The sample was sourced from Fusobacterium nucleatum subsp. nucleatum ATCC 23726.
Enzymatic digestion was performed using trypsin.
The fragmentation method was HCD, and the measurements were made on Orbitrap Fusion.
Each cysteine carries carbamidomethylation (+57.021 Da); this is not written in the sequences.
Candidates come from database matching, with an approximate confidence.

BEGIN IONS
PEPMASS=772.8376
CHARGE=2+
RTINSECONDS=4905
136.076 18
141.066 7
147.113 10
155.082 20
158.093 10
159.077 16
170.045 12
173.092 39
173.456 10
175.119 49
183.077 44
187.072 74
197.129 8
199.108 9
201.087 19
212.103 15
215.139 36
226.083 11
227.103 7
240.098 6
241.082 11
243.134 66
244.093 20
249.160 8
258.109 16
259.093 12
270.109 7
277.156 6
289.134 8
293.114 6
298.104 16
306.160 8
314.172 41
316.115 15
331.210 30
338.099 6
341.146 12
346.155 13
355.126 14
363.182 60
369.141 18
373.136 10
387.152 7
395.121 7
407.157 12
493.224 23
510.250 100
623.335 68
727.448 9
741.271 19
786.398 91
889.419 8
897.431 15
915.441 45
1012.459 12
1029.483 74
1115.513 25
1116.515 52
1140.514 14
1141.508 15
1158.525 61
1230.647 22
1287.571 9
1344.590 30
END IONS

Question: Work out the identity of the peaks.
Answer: y1 +R 175.12; y2 +M 306.16; y3 +G 363.18; y4 +F 510.25; y5 +I 623.34; y6 +Y 786.40; y7 +E 915.44; y8 +N 1029.48; y9 +E 1158.53; y10 +E 1287.57; y11 +G 1344.59; b2 +EA 201.09; b3 +G 258.11; b4 +E 387.15; y1-NH3 158.09; y2-NH3 289.13; y3-NH3 346.16; y4-NH3 493.22; y7-H2O 897.43; y8-NH3 1012.46; y9-H2O 1140.51; y9-NH3 1141.51; b2-H2O 183.08; b3-H2O 240.10; b4-H2O 369.14; b7-H2O 741.27; a2 173.09; int GE-CO 159.08; int GE 187.07; int EN-H2O 226.08; int EE-H2O 241.08; int EN 244.09; int YI-CO 249.16; int EE 259.09; int YI 277.16; int EY 293.11; int GEE-H2O 298.10; int GEE 316.12; int EEN-H2O 355.13; int EEN 373.14; int NEY 407.16; immonium Y 136.08

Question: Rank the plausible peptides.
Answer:
* EAGEENEYIFGMR | 99%

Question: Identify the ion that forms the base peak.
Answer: The annotation at m/z 510.250 is y4, which stands for the last 4 residues (FGMR), charge 1+.